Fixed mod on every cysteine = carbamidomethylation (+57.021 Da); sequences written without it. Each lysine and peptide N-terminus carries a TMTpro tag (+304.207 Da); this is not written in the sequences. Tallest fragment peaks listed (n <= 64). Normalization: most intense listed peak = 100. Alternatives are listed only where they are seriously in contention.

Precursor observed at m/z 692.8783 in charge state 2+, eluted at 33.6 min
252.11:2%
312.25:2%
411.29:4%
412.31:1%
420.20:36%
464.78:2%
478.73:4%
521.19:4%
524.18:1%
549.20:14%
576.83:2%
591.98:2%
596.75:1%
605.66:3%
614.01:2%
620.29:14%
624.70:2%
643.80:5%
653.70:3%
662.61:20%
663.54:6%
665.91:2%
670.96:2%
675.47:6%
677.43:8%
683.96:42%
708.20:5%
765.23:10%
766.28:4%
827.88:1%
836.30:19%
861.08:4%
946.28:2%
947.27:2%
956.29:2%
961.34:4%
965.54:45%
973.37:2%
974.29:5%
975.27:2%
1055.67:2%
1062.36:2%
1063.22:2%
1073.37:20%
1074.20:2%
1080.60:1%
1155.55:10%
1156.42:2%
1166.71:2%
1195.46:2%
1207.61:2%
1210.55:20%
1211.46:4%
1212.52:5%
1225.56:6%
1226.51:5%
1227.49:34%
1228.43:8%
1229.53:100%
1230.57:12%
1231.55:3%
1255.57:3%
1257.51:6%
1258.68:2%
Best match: DEAGPSIVHR
How sure: 99%
Other possibilities: n/a
Mods: only the fixed ones
Calculated mass: 1383.7431 Da
Mass error: -0.8 ppm
Matched intensity: 47%
Order not fixed by the main ion series: P5-I7
Peak labels:
y3: 411.29
y6: 708.20
y7: 765.23
y8: 836.30
y9: 965.54
b1: 420.20
b2: 549.20
b3: 620.29
b4: 677.43
b7: 974.29
b8: 1073.37
b9: 1210.55
a2: 521.19
prec-18^2: 683.96
y3 iso1: 412.31
y7 iso1: 766.28
b7 iso1: 975.27
b8 iso1: 1074.20
b9 iso1: 1211.46

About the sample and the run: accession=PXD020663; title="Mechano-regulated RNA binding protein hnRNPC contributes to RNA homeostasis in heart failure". The sample material stems from Homo sapiens. Peptides were generated by digestion with trypsin. For these measurements the instrument was Orbitrap Fusion Lumos and fragmentation was done by CID. Fragment masses are of low resolution, good to about 0.5 m/z.